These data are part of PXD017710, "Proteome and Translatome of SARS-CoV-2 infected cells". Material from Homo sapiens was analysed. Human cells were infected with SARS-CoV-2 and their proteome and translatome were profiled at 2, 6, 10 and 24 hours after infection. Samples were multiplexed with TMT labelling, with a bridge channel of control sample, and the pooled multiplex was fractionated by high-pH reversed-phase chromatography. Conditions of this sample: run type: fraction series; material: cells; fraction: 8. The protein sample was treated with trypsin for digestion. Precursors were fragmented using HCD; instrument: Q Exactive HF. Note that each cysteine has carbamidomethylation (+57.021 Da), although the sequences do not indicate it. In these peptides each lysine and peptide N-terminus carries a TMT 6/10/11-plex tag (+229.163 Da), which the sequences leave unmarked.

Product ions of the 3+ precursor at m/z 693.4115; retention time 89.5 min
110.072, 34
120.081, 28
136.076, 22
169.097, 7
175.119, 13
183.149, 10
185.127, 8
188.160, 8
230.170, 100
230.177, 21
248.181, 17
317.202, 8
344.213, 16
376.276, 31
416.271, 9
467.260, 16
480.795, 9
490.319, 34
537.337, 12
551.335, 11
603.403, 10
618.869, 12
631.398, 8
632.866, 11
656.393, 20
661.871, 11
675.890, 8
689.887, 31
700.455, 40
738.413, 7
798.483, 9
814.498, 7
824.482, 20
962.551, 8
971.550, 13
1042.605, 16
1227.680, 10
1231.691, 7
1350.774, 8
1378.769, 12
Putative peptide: SVTRPAFLYNPLNK
Match probability: 99%
Elemental formula: C91[13C]8H158N22[15N]2O24
Calculated mass: 2077.2090 Da
Precursor mass error: +1.8 ppm
Share of listed intensity explained: 63%
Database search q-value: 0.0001
From protein: UPF0690 protein C1orf52 (C1orf52, Q8N6N3)
Organism: Homo sapiens
Fragment annotation:
230.170 tag ion
700.455 y4
490.319 y2
689.887 b10++
376.276 y1
120.081 immonium F
136.076 immonium Y
656.393 b4-NH3
824.482 b6-NH3
971.550 b7-NH3
1378.769 b10
551.335 b8++
632.866 b9++
603.403 y3
416.271 b2
1350.774 a10
317.202 b1
814.498 y5
738.413 b11++
169.097 int. PA